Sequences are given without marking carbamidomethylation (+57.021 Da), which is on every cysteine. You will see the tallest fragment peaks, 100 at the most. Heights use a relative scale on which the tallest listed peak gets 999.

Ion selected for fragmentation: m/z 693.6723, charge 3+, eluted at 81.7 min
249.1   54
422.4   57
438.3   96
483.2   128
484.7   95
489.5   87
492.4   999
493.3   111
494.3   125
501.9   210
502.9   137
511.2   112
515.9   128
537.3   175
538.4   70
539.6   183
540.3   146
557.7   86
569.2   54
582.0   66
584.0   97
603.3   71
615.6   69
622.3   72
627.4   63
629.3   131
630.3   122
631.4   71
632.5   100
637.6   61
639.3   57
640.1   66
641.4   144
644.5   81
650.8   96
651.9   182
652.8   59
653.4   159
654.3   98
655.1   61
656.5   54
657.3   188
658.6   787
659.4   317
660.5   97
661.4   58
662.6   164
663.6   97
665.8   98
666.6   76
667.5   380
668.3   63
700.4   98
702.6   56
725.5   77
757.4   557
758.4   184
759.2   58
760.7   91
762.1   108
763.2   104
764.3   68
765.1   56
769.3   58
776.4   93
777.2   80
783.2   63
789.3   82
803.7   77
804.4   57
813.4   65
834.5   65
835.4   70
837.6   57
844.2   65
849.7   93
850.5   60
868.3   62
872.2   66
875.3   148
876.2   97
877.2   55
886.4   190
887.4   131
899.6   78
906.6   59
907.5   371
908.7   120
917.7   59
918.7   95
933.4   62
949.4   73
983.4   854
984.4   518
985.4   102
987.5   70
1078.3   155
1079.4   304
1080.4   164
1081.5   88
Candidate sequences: {"QHDFFK(+4.03)SAMPEGYVQER(+6.02)": "99%"}
Mods: a SILAC label on K6 and a heavy SILAC label on R17
Calculated mass: 2077.9925 Da
From protein: Green fluorescent protein (GFP, P42212)
Residues: 80-96
Taxon: Aequorea victoria
Neutral mass: 2077.995 Da
Identified fragments: {"b2-NH3": 249.1, "y3": 438.3, "b8²⁺ or y8-H2O²⁺": 483.2, "y8²⁺": 492.4, "b4-NH3": 511.2, "y4": 537.3, "y4 M+1": 538.4, "y9²⁺": 557.7, "b5-H2O": 657.3, "y5": 700.4, "y6": 757.4, "y6 M+1": 758.4, "y13²⁺": 776.4, "y7": 886.4, "y7 M+1": 887.4, "y15²⁺": 907.5, "y8": 983.4, "y8 M+1": 984.4}

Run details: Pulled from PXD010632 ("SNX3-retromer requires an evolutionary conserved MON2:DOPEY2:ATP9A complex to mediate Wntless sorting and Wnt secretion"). The analysed material came from Homo sapiens. The sample: strain: RPE-1; material: cell lysate; extract: GFP nanotrap immunoprecipitation; silac channels: GFP (light), GFP-SNX3 (medium), GFP-SNX12 (heavy). Digested with trypsin. MS instrument: LTQ Orbitrap Velos | fragmentation: CID. MS2 resolution: low (0.5 m/z tolerance).